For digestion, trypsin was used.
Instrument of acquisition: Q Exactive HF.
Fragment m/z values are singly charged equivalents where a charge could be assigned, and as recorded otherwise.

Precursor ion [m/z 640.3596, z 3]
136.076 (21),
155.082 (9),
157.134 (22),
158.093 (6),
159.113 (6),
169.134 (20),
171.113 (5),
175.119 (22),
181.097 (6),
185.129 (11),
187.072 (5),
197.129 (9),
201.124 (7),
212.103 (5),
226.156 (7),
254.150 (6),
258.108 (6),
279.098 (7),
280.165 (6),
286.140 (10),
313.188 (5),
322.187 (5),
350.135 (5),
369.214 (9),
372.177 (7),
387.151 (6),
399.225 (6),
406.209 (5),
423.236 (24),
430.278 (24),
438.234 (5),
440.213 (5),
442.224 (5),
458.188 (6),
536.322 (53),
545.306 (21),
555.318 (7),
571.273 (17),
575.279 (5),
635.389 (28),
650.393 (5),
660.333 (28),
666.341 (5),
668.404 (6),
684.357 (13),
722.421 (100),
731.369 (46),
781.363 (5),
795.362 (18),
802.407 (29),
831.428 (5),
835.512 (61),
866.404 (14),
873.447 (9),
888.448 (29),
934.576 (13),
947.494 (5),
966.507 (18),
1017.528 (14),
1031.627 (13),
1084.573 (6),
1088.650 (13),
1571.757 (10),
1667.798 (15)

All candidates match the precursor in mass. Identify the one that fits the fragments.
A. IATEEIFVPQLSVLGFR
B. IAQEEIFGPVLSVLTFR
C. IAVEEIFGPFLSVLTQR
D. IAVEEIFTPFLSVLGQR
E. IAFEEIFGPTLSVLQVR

It's B: IAQEEIFGPVLSVLTFR. b and y ions that find a matching peak: 3 for A, 17 for B, 2 for C, 2 for D and 2 for E.

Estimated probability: 99%
Explained peaks:
y1: 175.119
y2: 322.187
y3: 423.236
y4: 536.322
y5: 635.389
y6: 722.421
y7: 835.512
y8: 934.576
y9: 1031.627
y10: 1088.650
b2: 185.129
b3: 313.188
b5: 571.273
b6: 684.357
b7: 831.428
b8: 888.448
b10: 1084.573
y1-NH3: 158.093
y3-NH3: 406.209
b6-H2O: 666.341
a2: 157.134
internal GP: 155.082
internal PV-CO: 169.134
internal PV: 197.129
internal LS: 201.124
internal GPV: 254.150
internal QE: 258.108
internal EEI: 372.177
internal QEE: 387.151
internal AQEE: 458.188